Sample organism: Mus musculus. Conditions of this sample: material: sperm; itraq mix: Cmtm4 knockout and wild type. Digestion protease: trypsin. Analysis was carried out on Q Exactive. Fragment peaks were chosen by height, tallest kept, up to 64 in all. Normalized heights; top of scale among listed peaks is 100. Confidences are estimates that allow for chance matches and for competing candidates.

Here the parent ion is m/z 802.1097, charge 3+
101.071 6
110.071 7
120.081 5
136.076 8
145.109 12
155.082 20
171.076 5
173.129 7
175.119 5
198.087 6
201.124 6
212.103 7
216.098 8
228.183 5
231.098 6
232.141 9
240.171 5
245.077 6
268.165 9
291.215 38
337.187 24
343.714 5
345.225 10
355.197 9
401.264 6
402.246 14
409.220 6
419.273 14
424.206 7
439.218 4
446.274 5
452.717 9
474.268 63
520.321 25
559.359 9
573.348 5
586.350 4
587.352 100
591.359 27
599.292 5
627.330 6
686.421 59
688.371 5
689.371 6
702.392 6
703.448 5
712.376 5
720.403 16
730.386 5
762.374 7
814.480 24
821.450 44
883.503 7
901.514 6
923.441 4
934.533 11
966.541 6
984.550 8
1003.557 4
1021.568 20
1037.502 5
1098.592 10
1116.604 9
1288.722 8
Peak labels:
y1 291.215
y2 419.273
y3 520.321
y4 591.359
y5 720.403
y6 821.450
y7 934.533
y8 1021.568
y11 1288.722
b1 232.141
b2 345.225
b3 474.268
b4 587.352
b5 686.421
b6 814.480
b7 901.514
b9 1116.604
y2-H2O 401.264
y2-NH3 402.246
y4-H2O 573.348
y5-H2O 702.392
y8-H2O 1003.557
b7-H2O 883.503
b8-H2O 984.550
b9-H2O 1098.592
a3 446.274
a4 559.359
int(PG) 155.082
int(LS-CO) 173.129
int(QS-H2O) 198.087
int(LS) 201.124
int(NP) 212.103
int(QS) 216.098
int(TE) 231.098
int(PGL) 268.165
int(PGLS) 355.197
Q immonium 101.071
tag ion 145.109
Top candidate: (itraq4)-SIELVQSTNPGLSITEATQK(itraq4), probability 0.99
Calculated mass: 2403.3101 Da
Error: -1.2 ppm
Explained intensity: 80%
Protein: Hyaluronidase PH-20 (Spam1, P48794)
Residues: 167-186
Protein's organism: Mus musculus
Observed mass: 2403.307 Da